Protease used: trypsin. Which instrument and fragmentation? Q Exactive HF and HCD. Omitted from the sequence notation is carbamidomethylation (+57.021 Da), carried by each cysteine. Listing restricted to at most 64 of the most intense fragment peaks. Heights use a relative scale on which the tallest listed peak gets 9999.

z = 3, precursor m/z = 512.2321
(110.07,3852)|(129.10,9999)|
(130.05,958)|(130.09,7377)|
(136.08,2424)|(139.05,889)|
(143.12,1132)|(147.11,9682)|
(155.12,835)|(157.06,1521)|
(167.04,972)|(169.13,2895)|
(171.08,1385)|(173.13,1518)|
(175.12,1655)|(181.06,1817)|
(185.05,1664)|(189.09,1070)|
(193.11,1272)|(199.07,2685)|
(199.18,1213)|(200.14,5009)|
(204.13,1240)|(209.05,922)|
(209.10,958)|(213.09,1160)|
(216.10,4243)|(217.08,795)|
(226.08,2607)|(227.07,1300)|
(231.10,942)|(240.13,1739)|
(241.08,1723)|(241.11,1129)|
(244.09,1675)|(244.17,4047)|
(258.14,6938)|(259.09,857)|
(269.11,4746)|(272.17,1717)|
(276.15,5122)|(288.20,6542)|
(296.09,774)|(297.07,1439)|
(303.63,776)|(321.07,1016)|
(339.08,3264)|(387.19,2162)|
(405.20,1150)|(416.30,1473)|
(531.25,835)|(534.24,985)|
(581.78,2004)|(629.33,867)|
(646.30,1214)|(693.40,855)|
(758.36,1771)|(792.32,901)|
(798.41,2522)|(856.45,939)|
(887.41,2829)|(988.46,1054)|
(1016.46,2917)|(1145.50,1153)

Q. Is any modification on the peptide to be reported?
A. Nope.

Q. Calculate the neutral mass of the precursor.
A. 1533.674 Da, from (m/z − 1.00728) × 3.

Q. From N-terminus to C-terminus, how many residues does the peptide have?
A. 12 residues in total.

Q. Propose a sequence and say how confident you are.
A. NEETLREEEEEK (0.99)

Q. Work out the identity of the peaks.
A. 129.10 is y1-18 | 130.09 is y1-17 | 147.11 is y1 | 216.10 is a2 | 226.08 is b2-18 | 227.07 is b2-17 | 244.09 is b2 | 258.14 is y2-18 | 276.15 is y2 | 387.19 is y3-18 | 405.20 is y3 | 531.25 is y8^2 | 534.24 is y4 | 581.78 is y9^2 | 646.30 is y10^2 | 792.32 is y6

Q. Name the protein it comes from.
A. Small ribosomal subunit protein mS25 (MRPS25, P82663, Homo sapiens), residues 109 to 120.